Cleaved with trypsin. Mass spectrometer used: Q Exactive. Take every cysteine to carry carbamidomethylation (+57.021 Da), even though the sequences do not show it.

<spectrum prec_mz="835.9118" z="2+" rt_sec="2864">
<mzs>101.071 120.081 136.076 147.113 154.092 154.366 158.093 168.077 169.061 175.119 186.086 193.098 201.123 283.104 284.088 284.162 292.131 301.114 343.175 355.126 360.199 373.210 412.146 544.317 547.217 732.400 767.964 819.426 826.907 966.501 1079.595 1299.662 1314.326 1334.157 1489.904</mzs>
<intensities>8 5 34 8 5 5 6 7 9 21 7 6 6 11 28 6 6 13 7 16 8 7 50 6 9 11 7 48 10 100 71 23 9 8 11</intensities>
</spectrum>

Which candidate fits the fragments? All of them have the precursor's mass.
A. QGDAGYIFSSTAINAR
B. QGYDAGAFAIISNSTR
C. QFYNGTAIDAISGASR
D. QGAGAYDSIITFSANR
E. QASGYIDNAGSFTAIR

Choice A (QGDAGYIFSSTAINAR). Count of matched b and y ions: 10 for A, 3 for B, 1 for C, 3 for D and 1 for E.

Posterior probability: 0.99
What each peak is: 175.119 is y1; 360.199 is y3; 544.317 is y5; 732.400 is y7; 819.426 is y8; 966.501 is y9; 1079.595 is y10; 1299.662 is y12; 186.086 is b2; 301.114 is b3; 343.175 is y3-NH3; 168.077 is b2-H2O; 169.061 is b2-NH3; 283.104 is b3-H2O; 284.088 is b3-NH3; 355.126 is b4-NH3; 412.146 is b5-NH3; 101.071 is a1; 158.093 is a2; 826.907 is parent-H2O++; 292.131 is int(AGY); 373.210 is int(STAI); 120.081 is imm(F); 136.076 is imm(Y)